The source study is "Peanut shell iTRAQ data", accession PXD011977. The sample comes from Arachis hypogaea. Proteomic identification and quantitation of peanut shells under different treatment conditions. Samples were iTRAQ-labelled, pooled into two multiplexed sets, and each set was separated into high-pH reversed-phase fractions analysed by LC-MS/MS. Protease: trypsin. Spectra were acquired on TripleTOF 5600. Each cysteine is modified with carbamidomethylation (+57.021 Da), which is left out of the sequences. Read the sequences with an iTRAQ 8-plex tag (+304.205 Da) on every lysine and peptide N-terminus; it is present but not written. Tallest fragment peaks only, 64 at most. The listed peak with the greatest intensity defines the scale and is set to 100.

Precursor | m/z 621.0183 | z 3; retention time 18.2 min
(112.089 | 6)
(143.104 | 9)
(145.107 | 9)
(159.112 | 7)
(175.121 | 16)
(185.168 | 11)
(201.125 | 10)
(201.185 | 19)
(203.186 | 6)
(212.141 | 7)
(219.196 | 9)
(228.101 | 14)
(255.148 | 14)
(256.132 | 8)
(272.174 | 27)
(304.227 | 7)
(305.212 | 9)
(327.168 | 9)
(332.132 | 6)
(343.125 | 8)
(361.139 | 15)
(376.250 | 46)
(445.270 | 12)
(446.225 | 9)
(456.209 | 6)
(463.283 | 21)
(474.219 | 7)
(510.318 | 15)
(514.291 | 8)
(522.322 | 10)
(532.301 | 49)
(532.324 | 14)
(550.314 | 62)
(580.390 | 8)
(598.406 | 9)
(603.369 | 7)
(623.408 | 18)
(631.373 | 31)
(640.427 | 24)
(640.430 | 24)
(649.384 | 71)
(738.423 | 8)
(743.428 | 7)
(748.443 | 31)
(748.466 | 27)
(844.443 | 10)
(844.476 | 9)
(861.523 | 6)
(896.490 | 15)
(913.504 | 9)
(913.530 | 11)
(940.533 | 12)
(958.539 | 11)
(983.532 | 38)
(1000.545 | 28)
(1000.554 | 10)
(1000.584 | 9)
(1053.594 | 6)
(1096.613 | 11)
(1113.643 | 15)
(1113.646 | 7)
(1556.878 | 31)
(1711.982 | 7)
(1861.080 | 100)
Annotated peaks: 112.089 = imm(R-NH3), 175.121 = y1, 201.125 = int(IS), 255.148 = y2-NH3, 272.174 = y2, 305.212 = whole tag, 361.139 = int(SGTD), 376.250 = b1, 445.270 = b2-H2O, 463.283 = b2, 510.318 = y4-NH3, 522.322 = a3, 532.301 = b3-H2O, 550.314 = b3, 623.408 = y5-NH3, 631.373 = b4-H2O, 640.427 = y5, 649.384 = b4, 738.423 = y6-NH3, 743.428 = y14++, 748.443 = b5, 861.523 = b6, 896.490 = y8-NH3, 913.530 = y8, 983.532 = y9-NH3, 1000.554 = y9, 1096.613 = y10-NH3, 1113.643 = y10, 1861.080 = p
Putative peptide: ASSVVISGTDIVRPR (secure)
Theoretical neutral mass: 1860.0736 Da; Precursor error: -21.7 ppm; Intensity explained: 65%; Backbone bonds with an ion: 10 of 14; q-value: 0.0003; Residues whose order the peaks leave open: G8-D10, I11-R13